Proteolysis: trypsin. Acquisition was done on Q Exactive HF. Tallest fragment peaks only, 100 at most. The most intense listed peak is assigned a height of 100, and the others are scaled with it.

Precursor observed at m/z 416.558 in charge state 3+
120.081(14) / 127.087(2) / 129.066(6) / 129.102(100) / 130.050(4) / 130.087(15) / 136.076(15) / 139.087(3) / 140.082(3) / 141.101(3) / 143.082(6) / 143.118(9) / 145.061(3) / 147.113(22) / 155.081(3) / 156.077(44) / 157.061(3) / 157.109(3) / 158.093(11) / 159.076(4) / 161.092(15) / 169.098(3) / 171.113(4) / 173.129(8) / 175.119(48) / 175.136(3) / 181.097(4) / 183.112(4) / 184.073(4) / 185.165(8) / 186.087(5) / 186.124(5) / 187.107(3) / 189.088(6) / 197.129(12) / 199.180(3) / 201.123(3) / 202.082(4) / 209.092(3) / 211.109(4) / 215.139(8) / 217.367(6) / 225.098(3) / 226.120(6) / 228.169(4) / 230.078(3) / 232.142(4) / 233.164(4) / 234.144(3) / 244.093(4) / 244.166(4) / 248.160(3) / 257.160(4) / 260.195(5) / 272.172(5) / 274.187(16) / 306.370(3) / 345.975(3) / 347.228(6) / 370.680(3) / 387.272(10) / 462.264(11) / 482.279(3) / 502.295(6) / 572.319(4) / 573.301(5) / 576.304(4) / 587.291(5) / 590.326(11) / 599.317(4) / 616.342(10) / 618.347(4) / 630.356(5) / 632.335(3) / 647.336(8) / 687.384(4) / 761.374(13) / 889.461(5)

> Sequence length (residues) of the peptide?
12 residues long.

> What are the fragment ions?
y1 +K at 147.113, y2 +L at 260.195, y3 +S at 347.228, y4 +D at 462.264, y5 +N at 576.304, y6 +A at 647.336, y7 +N at 761.374, y8 +K at 889.461, b2 +TS at 189.088, y1-H2O at 129.102, y1-NH3 at 130.087, a2 at 161.092

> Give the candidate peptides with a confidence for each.
TSGLKNANDSLK
Confidence in the match: 0.99

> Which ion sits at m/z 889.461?
Ion: y8. m/z: 889.461. Corresponds to the last 8 residues (KNANDSLK), charge 1+.

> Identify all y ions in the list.
y1, y2, y3, y4, y5, y6, y7 and y8.